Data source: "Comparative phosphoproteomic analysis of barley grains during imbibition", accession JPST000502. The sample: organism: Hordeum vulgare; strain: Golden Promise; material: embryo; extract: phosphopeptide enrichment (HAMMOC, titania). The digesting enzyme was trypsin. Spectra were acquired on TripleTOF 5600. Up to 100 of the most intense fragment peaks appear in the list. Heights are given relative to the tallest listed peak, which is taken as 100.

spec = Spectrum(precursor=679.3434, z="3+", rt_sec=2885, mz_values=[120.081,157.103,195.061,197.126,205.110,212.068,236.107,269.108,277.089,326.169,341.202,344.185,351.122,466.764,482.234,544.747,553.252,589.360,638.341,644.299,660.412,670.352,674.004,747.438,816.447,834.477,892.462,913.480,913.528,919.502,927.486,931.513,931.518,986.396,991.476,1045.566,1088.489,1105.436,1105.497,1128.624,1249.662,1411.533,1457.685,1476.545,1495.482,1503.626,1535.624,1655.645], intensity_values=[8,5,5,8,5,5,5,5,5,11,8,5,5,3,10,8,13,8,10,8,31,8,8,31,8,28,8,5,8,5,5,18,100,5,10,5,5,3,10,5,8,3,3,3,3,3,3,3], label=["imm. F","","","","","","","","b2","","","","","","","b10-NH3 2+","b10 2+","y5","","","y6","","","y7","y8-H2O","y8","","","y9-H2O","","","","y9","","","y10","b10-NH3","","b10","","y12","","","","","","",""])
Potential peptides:
#1 M[Oxidation]EGKPVEGFNPSSASLLTR | 90%
PTMs: oxidation on M1
Elemental formula: C87H142N24O30S
Matched intensity: 58%
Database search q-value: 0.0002
Stretches of unproven order: M1-E2, G3-E7, G8-F9, S15-R19